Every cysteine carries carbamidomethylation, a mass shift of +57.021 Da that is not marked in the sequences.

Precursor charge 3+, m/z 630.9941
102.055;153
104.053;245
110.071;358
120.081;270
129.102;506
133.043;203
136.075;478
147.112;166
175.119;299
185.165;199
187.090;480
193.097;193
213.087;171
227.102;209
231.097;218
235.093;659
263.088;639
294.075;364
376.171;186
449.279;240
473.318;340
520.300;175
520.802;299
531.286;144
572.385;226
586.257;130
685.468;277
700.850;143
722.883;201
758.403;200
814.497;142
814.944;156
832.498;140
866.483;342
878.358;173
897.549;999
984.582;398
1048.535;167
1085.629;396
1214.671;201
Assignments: 175.119 = y1, 473.318 = y4, 572.385 = y5, 685.468 = y6, 897.549 = y8, 449.279 = y8^2, 984.582 = y9, 1085.629 = y10, 1214.671 = y11, 722.883 = y13^2, 758.403 = y14^2, 814.944 = y15^2, 263.088 = b2, 376.171 = b3, 235.093 = a2, 213.087 = int. PD, 231.097 = int. TE, 102.055 = imm. E, 104.053 = imm. M
Best hit: MMLATEETSPDLVGIKR (firm)
Molecular formula: C80H139N21O27S2
Monoisotopic mass: 1889.9591 Da
Precursor mass error: +0.7 ppm
Matched intensity: 54%
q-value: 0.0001
From protein: Dystonin (DST, Q03001)
Organism: Homo sapiens
Order taken from the database: T5-E6, P10-D11, G14-K16

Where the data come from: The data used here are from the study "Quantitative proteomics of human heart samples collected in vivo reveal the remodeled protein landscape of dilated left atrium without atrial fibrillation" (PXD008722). The material is from Homo sapiens. Conditions of this sample: material: right atrium biopsy; clinical group: mitral valve regurgitation; fraction: 3. The enzyme used for digestion was trypsin. Instrument = Q Exactive; fragmentation = HCD.